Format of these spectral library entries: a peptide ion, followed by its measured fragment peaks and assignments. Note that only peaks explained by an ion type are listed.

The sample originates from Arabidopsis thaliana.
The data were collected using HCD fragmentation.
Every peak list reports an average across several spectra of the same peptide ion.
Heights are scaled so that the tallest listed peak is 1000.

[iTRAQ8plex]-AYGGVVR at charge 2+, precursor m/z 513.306
-----
- (175.118 1000) [y1]
- (376.247 409) [b1]
- (257.160 384) [y2-NH3]
- (136.075 267) [immonium Y]
- (653.355 254) [b4]
- (158.092 248) [y1-NH3]
- (487.297 248) [y5]
- (278.113 154) [internal YGG]
- (650.360 153) [y6]
- (214.118 144) [internal GGV]
- (377.180 88) [internal YGGV]
- (274.188 86) [y2]
- (430.279 68) [y4]
- (633.338 55) [y6-NH3]
- (511.319 53) [a2]
- (356.231 51) [y3-NH3]
-----
Confidence: secure